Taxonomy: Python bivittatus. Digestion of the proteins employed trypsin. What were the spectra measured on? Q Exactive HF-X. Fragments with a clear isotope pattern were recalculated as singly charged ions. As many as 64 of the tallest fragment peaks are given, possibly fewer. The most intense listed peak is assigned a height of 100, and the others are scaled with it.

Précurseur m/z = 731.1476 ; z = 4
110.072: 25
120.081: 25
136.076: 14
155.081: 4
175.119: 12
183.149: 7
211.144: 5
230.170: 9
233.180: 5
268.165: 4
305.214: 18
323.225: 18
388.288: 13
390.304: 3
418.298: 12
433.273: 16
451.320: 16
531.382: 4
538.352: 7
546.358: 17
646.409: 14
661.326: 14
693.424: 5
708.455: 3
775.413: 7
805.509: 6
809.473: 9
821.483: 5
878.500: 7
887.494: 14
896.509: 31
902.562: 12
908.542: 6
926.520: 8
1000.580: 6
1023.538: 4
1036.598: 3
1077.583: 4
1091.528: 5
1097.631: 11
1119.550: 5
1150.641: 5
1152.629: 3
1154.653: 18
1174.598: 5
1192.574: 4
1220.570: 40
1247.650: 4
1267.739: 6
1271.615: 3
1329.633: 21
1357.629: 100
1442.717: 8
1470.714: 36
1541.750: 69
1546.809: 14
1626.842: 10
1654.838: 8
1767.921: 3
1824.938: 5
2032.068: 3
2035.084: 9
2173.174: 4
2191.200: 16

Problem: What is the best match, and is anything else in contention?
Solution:
1. (+304.21)-ERNEEEEHLAILGPLLLTNVGDR: secure, 99%

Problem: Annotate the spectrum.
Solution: {"immonium H": 110.072, "internal-GP": 155.081, "y1": 175.119, "internal-PL-CO": 183.149, "internal-PL": 211.144, "internal-LGP": 268.165, "intact tag": 305.214, "internal-PLLLT": 538.352, "y6": 661.326, "y8": 887.494, "y9": 1000.580, "b6": 1091.528, "y10": 1097.631, "y11": 1154.653, "a7": 1192.574, "b7": 1220.570, "y12": 1267.739, "a8": 1329.633, "b8": 1357.629, "a9": 1442.717, "b9": 1470.714, "b10": 1541.750, "a11": 1626.842, "b11": 1654.838, "b12": 1767.921, "b13": 1824.938, "b15": 2035.084}